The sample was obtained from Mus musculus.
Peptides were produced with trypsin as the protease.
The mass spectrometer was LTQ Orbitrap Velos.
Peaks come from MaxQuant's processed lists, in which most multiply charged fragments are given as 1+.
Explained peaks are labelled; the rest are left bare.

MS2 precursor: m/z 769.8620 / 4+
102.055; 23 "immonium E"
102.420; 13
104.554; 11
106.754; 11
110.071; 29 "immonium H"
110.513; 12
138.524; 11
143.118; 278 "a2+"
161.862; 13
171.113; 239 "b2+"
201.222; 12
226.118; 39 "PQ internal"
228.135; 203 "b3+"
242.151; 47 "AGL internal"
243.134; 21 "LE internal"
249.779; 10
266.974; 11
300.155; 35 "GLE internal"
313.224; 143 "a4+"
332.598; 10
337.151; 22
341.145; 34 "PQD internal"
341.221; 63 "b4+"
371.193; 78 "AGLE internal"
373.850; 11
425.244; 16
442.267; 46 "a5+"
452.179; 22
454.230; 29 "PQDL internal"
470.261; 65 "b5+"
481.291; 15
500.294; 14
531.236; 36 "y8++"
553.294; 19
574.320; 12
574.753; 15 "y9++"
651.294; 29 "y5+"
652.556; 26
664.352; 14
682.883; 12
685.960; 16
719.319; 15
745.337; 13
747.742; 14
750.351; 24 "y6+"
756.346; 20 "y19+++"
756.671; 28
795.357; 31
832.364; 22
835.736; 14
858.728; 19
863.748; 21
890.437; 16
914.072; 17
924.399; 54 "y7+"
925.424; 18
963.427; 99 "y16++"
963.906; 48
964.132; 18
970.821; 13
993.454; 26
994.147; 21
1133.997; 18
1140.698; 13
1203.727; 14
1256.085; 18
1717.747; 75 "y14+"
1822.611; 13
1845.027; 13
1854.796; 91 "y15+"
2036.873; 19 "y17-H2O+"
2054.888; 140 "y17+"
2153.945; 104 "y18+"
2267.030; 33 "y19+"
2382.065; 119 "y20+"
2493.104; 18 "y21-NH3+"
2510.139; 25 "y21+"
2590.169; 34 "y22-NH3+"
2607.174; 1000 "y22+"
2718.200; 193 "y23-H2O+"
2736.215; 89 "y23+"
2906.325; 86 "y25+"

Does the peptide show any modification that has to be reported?
Yes, it bears propionamide on C21 and propionamide on C26.

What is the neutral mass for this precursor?
In daltons, 3075.419, from (m/z − 1.00728) × 4.

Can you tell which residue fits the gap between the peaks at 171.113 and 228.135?
The gap amounts to 57.022; the matching residue is glycine (G) at residue mass 57.021.

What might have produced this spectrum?
VAGLEPQDLVEAHGTFYTSHC(+71.04)VNTSC(+71.04)R [99%]

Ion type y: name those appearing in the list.
y5, y6, y7, y8, y9, y14, y15, y16, y17, y18, y19, y20, y21, y22, y23 and y25.